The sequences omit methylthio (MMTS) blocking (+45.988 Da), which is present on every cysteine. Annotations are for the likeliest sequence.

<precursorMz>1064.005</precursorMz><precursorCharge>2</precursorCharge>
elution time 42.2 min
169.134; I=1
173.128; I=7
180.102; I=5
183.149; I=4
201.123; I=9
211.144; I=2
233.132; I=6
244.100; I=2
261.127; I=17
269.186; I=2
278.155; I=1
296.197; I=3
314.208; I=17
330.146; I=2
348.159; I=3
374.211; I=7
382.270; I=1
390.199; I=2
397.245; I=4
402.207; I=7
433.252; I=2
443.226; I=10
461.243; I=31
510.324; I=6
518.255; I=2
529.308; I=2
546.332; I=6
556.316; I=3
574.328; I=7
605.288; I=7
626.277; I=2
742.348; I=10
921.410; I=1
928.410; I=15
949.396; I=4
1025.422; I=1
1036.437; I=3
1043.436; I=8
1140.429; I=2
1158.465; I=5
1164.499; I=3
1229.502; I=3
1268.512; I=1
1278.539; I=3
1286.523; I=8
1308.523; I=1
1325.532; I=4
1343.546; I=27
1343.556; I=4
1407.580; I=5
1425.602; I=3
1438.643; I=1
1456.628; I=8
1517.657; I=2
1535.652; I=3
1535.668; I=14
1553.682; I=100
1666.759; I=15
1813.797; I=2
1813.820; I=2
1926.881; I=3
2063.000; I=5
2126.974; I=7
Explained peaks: [(390.20, "y3"), (518.26, "y4"), (605.29, "y5"), (742.35, "y6"), (928.41, "y8"), (1043.44, "y9"), (1158.47, "y10"), (1229.50, "y11"), (1286.52, "y12"), (1343.55, "y13"), (1456.63, "y14"), (1553.68, "y15"), (1666.76, "y16"), (1813.80, "y17"), (1926.88, "y18"), (201.12, "b2"), (314.21, "b3"), (461.24, "b4"), (574.33, "b5"), (1025.42, "y9-H2O"), (1268.51, "y12-H2O"), (1325.53, "y13-H2O"), (1535.67, "y15-H2O"), (296.20, "b3-H2O"), (397.25, "b4-CH4SO"), (556.32, "b5-H2O"), (173.13, "a2"), (546.33, "a5"), (183.15, "internal LP-CO"), (211.14, "internal LP"), (233.13, "internal IM[Oxidation]-CO"), (261.13, "internal IM[Oxidation]"), (374.21, "internal IIM[Oxidation]")]
Plausible peptides: {"SIIM[Oxidation]LPIGGADDGEHSQNEK": "99%"}
Mods: oxidation on M4
Molecular formula: C88H143N25O34S
Monoisotopic mass: 2125.9950 Da
Share of listed intensity explained: 79%
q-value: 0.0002
Measured neutral mass: 2125.995 Da
Residues the ladder does not order: S1-I2, G13-E14, N18-K20

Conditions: The sample comes from Acipenser baerii. Experimental condition: material: seminal plasma; treatment: LH-RH injection. The peptides come from proteins digested with trypsin. The measurements were made on Orbitrap Exploris 480.